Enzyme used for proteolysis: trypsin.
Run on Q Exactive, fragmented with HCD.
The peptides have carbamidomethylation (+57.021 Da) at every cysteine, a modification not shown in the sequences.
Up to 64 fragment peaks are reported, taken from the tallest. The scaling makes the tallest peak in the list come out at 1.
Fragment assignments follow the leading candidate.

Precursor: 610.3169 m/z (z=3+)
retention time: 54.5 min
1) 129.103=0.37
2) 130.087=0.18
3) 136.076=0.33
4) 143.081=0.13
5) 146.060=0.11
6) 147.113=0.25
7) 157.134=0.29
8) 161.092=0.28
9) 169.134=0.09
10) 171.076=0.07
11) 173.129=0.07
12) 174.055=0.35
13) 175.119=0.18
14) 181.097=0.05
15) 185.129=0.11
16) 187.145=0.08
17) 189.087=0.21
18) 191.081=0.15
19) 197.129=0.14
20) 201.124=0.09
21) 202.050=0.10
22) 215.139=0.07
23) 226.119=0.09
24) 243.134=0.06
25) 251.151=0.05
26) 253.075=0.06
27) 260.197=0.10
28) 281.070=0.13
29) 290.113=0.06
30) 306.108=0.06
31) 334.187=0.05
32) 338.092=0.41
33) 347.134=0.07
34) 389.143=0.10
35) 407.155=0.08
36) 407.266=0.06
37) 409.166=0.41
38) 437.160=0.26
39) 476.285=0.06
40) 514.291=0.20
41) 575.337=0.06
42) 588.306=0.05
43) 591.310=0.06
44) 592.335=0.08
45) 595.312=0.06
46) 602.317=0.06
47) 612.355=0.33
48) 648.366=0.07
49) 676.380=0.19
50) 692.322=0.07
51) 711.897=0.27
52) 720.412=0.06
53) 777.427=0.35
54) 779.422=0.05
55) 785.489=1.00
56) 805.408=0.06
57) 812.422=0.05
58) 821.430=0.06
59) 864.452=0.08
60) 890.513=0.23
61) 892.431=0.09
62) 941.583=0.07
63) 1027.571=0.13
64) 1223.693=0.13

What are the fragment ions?
147.113 (y1); 260.197 (y2); 407.266 (y3); 720.412 (y6); 777.427 (y7); 890.513 (y8); 1027.571 (y9); 514.291 (y9^2+); 1223.693 (y11); 612.355 (y11^2+); 676.380 (y13^2+); 711.897 (y14^2+); 864.452 (y16^2+); 189.087 (b2); 407.155 (b3); 129.103 (y1-H2O); 130.087 (y1-NH3); 812.422 (y15-NH3^2+); 171.076 (b2-H2O); 389.143 (b3-H2O); 161.092 (a2); 226.119 (int GAP); 334.187 (int PVH); 347.134 (int W(+31.99)AG)

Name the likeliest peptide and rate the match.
{"TSW(+31.99)AGAPVHLGQGQFLK": "probable, 90%"}